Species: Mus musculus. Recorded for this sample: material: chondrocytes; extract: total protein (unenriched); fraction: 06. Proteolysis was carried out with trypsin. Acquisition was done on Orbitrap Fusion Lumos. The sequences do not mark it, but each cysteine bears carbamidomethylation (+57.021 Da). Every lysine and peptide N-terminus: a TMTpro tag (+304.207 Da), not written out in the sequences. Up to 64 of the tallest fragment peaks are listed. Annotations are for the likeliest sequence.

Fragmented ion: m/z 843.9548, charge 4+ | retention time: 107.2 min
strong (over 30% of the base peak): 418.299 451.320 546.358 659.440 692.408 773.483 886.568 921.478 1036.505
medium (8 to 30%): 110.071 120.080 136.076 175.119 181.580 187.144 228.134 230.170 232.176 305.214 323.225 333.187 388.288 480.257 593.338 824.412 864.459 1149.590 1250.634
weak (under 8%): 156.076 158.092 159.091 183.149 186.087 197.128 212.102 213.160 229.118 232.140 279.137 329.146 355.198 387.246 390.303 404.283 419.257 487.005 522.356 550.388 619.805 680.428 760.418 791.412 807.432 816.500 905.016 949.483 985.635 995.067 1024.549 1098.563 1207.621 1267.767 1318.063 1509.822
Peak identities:
| m/z | ion |
|---|---|
| 120.080 | F immonium |
| 158.092 | y(1)-NH3 |
| 175.119 | y(1) |
| 186.087 | internal NA |
| 213.160 | internal IV |
| 228.134 | internal LN |
| 229.118 | internal VE |
| 232.140 | y(2) |
| 305.214 | cleaved tag |
| 329.146 | internal GGDV |
| 333.187 | y(3) |
| 390.303 | a(1) |
| 418.299 | b(1) |
| 480.257 | y(4) |
| 546.358 | b(2) |
| 593.338 | y(5) |
| 659.440 | b(3) |
| 692.408 | y(6) |
| 773.483 | b(4) |
| 807.432 | y(7) |
| 824.412 | internal EM[Oxidation]KD |
| 864.459 | y(8) |
| 886.568 | b(5) |
| 905.016 | b(10)++ |
| 921.478 | y(9) |
| 985.635 | b(6) |
| 1036.505 | y(10) |
| 1149.590 | y(11) |
| 1250.634 | y(12) |
Likeliest peptide: LQLNIVEM[Oxidation]KDENATLDGGDVLFTGR [0.99]
Formula: C134[13C]14H244N34[15N]4O48S; Calculated monoisotopic mass: 3371.7892 Da; Intensity explained: 69%; Protein match: N(G),N(G)-dimethylarginine dimethylaminohydrolase 1 (Ddah1, Q9CWS0); Measured neutral mass: 3371.790 Da